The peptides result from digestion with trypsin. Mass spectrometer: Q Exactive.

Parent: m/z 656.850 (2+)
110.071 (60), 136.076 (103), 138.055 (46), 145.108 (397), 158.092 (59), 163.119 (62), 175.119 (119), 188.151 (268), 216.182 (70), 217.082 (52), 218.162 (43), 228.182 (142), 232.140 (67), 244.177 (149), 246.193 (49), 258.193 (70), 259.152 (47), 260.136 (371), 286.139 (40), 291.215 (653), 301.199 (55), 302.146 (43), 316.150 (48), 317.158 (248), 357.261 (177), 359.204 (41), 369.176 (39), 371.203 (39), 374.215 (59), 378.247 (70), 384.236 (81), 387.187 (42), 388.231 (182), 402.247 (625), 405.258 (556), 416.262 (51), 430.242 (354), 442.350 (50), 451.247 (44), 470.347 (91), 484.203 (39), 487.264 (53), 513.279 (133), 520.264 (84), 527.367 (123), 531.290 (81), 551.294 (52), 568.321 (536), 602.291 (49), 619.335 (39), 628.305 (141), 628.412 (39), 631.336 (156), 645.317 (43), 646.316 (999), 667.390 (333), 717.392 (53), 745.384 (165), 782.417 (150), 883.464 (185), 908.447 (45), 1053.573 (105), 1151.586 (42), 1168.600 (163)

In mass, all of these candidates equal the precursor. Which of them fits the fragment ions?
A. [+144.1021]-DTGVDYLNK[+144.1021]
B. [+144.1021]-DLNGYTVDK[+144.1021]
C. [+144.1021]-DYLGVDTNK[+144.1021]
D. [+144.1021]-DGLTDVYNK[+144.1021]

Choose D, [+144.1021]-DGLTDVYNK[+144.1021]. Series b and y, matched ions: 5 for A, 4 for B, 5 for C and 14 for D.

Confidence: confident, 99%
Interpreted peaks: y1 = 291.215 | y2 = 405.258 | y3 = 568.321 | y4 = 667.390 | y5 = 782.417 | y6 = 883.464 | y8 = 1053.573 | b1 = 260.136 | b2 = 317.158 | b3 = 430.242 | b4 = 531.290 | b5 = 646.316 | b6 = 745.384 | b7 = 908.447 | y2-NH3 = 388.231 | y3-NH3 = 551.294 | b4-H2O = 513.279 | b5-H2O = 628.305 | a1 = 232.140 | a3 = 402.247 | a6 = 717.392 | int. TD = 217.082 | int. TDV = 316.150 | int. GLTD = 387.187 | imm. Y = 136.076 | cleaved tag = 145.108